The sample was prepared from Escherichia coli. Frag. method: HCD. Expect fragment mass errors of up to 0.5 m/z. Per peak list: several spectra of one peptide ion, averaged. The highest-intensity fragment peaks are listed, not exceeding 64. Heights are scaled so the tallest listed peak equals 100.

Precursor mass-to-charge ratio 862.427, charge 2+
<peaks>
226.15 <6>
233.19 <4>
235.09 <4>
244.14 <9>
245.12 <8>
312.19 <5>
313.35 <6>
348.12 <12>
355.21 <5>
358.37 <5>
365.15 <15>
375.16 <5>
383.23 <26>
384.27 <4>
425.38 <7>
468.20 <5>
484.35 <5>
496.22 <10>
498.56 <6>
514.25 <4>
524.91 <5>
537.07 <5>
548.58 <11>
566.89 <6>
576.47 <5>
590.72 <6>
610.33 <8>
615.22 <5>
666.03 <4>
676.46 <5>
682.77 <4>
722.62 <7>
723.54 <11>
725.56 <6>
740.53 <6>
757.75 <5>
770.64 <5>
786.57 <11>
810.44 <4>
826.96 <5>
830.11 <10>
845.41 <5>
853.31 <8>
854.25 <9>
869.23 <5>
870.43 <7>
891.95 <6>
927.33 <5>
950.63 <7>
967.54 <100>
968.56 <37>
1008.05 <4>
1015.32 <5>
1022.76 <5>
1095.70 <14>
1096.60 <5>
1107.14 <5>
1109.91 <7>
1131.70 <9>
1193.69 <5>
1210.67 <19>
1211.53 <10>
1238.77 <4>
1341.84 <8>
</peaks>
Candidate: Q[Gln->pyro-Glu]AVTMDKPFLNAYSR
Certainty: confident, 99%
Modified residues: cyclisation to pyroglutamate on Q1; Chemical formula: C77H118N20O23S; Monoisotopic mass: 1722.8399 Da; Bonds covered: 8 of 14; Protein match: Malate synthase A (aceB, P08997); Location: 299-313; Taxon: Escherichia coli
Annotation: 967.54 is y_8, 968.56 is y_8 isotope, 383.23 is b_4, 1210.67 is y_10, 365.15 is b_4-H2O, 1095.70 is y_9, 548.58 is y_9^2+, 723.54 is y_6, 1211.53 is y_10 isotope, 496.22 is y_4 or b_5-H2O, 244.14 is y_2-H2O, 1341.84 is y_11, 610.33 is y_5, 425.38 is y_3, 870.43 is y_7, 355.21 is a_4, 1193.69 is y_10-NH3, 484.35 is y_8^2+, 384.27 is b_4 isotope, 514.25 is b_5